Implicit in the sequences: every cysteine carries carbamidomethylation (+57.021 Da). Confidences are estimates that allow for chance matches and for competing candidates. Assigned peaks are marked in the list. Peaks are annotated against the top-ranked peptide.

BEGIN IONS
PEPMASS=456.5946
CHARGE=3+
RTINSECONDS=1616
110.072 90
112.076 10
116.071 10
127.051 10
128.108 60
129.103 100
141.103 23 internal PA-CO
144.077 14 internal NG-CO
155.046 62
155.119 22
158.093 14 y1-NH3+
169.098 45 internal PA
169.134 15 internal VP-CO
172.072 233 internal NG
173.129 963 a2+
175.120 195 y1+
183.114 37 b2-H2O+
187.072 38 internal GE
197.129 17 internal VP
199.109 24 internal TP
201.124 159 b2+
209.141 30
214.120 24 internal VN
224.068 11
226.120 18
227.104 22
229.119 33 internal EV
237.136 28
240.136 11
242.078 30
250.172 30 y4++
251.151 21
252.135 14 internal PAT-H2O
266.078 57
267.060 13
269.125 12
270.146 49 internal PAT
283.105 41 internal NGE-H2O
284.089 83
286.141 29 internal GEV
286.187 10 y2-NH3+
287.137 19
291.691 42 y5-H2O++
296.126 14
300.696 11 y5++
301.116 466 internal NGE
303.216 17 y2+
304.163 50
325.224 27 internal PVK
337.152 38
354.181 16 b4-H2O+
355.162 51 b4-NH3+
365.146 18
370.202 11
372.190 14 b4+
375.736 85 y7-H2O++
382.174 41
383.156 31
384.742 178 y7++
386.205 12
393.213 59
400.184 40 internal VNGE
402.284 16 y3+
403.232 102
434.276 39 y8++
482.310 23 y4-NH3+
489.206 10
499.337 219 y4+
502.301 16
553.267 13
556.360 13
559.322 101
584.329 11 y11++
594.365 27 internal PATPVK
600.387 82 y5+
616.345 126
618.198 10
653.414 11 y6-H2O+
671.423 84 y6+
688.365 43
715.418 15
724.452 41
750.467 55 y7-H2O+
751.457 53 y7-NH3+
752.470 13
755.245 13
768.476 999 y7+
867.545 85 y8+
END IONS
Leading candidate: TVNGEVPATPVKR - almost certain
Mods: none; Calculated mass: 1366.7569 Da; Mass error: +3.7 ppm; Matched intensity: 76%; Bond coverage: 10 of 12; Protein match: RELT-like protein 1 (RELL1, Q8IUW5); Location: 253-265; Species: Homo sapiens

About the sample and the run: Derived from Homo sapiens. Fragmented using HCD.